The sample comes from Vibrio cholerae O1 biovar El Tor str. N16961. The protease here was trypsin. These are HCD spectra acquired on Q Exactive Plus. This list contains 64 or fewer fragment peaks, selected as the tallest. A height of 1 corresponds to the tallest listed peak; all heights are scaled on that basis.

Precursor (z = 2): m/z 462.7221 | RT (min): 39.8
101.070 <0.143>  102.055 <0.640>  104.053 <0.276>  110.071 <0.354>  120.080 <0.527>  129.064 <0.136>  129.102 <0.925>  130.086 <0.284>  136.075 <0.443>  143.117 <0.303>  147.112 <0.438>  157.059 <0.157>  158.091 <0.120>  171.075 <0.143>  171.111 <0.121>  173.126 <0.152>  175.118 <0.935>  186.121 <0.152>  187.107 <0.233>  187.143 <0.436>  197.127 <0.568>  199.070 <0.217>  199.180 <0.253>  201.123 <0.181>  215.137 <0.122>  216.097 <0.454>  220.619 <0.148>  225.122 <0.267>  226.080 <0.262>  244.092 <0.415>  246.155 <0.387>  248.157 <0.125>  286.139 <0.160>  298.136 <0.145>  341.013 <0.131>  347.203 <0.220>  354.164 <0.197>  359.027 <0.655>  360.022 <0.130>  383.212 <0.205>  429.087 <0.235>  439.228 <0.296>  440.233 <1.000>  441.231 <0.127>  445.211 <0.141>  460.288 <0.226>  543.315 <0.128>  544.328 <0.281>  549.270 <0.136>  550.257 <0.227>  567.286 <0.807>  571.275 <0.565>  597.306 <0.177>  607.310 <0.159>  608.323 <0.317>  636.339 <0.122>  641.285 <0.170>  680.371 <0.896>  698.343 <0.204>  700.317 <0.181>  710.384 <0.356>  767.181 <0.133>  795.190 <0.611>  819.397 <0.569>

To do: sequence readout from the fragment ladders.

The precursor ion at m/z 462.7221 carries charge 2+, so its neutral mass is 923.430 Da.

y ions in order from the C-terminus, measured from water plus a proton (19.018):
y1 175.118: +156.100 = R
y2 246.155: +71.037 = A
y3 383.212: +137.057 = H
y4 440.233: +57.021 = G
y5 571.275: +131.042 = M
y6 700.317: +129.042 = E
Taking the last y ion from MH+ leaves 224.12 = a stretch of undetermined residues

b series | from N-terminus | start H+ (1.007):
b(n) 225.122: +224.115 = a stretch of undetermined residues
b(n) 354.164: +129.042 = E

Reading, N- to C-terminus: (224.115 Da)EMGHAR (unresolved stretches are given as masses).

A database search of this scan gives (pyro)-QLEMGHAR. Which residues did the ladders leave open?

- (pyro)-QL: calculated 224.116, observed 224.115
Calculated mass 923.428 Da; observed 923.430 Da.

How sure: near certain, 99%
What each peak is: 101.07 (Imm-Q), 102.06 (Imm-E), 104.05 (Imm-M), 110.07 (Imm-H), 158.09 (y1-NH3), 175.12 (y1), 197.13 (a2), 220.62 (y4++), 225.12 (b2), 246.16 (y2), 286.14 (y5++), 354.16 (b3), 383.21 (y3), 440.23 (y4), 571.28 (y5), 700.32 (y6)